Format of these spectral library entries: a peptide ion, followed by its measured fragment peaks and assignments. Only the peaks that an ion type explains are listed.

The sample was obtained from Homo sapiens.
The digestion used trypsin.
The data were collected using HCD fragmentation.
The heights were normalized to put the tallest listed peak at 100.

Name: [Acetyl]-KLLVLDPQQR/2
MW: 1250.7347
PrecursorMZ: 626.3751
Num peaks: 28
143.12 7 a1
158.09 2 y1-NH3
175.12 8 y1
185.16 2 int LV-CO
199.18 5 int LL-CO
213.09 1 int DP
213.16 2 int LV
226.12 2 int PQ
227.18 2 int LL
256.20 48 a2
267.17 2 b2-NH3
284.20 24 b2
286.15 2 y2-NH3
303.18 1 y2
326.25 1 int LLV
354.18 2 int PQQ
369.29 2 a3
379.27 3 b3-H2O
397.28 28 b3
468.36 2 a4
496.35 3 b4
511.26 5 y4-NH3
528.29 100 y4
643.32 4 y5
756.40 9 y6
855.47 9 y7
968.55 18 y8
1081.63 2 y9
Probability correct: 98%

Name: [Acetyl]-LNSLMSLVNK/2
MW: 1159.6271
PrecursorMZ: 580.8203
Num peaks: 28
104.05 8 immonium M
128.11 100 a1
129.10 28 y1-H2O
130.09 9 y1-NH3
147.11 15 y1
173.13 16 int SL-CO
183.11 19 int SL-H2O
201.12 17 int SL
242.15 6 a2
244.13 13 y2-NH3
252.13 20 b2-H2O
253.12 7 b2-NH3
261.16 45 y2
270.14 32 b2
314.15 14 int SLM-H2O
315.17 6 int NSL
332.16 12 int SLM
339.17 24 b3-H2O
357.18 18 b3
360.22 20 y3
431.23 6 int MSLV
452.25 7 b4-H2O
473.31 9 y4
560.34 31 y5
691.38 47 y6
804.46 16 y7
891.50 37 y8
1005.54 9 y9
Probability correct: 99%

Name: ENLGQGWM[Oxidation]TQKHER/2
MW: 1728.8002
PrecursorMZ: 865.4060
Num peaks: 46
101.07 6 immonium Q
102.06 5 a1
175.12 38 y1
226.08 20 b2-H2O
228.13 4 int NL
244.09 46 b2
299.17 5 int LGQ
304.16 24 y2
339.17 17 b3-H2O
357.18 9 b3
396.19 14 b4-H2O
413.21 7 int NLGQ
414.20 4 b4
441.22 58 y3
524.25 5 b5-H2O
525.23 4 b5-NH3
542.26 6 b5
562.78 7 y9-CH4SO++
569.32 24 y4
581.27 11 b6-H2O
594.78 8 y9++
650.30 7 y10-NH3++
655.32 15 y11-CH4SO++
658.81 4 y10++
687.32 19 y11++
697.37 12 y5
711.86 13 y12-CH4SO++
743.86 17 y12++
767.35 6 b7-H2O
768.88 7 y13-CH4SO++
785.35 4 b7
798.42 25 y6
800.88 8 y13++
833.41 100 precursor-CH4SO++
856.40 39 precursor-H2O++
856.90 47 precursor-NH3++
881.46 22 y7-CH4SO
945.46 15 y7
1067.53 11 y8-CH4SO
1124.56 32 y9-CH4SO
1131.53 8 y8
1188.56 27 y9
1309.63 14 y11-CH4SO
1316.61 5 y10
1373.64 11 y11
1555.68 4 b13
Probability correct: 99%